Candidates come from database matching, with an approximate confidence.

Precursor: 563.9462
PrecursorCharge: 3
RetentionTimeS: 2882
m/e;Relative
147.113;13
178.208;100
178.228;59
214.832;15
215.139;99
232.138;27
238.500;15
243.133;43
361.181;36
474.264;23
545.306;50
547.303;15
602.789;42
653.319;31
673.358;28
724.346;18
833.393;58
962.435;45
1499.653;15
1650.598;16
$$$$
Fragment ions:
- y2, 232.138
- y3, 361.181
- y4, 474.264
- y5, 545.306
- y6, 673.358
- y7, 833.393
- y8, 962.435
- y9^2, 602.789
- y10^2, 653.319
- y12^2, 724.346
- b2, 243.133
- a2, 215.139
First choice: LEAATK(+114.04)EC(+57.02)QALEGR
Confidence in the match: very high
Modified residues: a diglycine remnant of ubiquitin on K6 and carbamidomethylation on C8
Formula: C68H116N22O26S
Error: +0.9 ppm
Explained intensity: 67%
Cleavages seen: 10 of 13
From protein: NF-kappa-B essential modulator (IKBKG, Q9Y6K9)
Species: Homo sapiens
Order taken from the database: L1-E2, G13-R14

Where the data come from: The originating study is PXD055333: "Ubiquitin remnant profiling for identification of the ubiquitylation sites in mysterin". The sample was prepared from Homo sapiens. Recorded for this sample: strain: HEK293T; material: cells; genotype: mysterin RING finger mutant (H4014N) overexpression; extract: K-ε-GG ubiquitin remnant peptide enrichment. Peptides were generated by digestion with trypsin. Instrument: Orbitrap Fusion Lumos; fragmentation: HCD.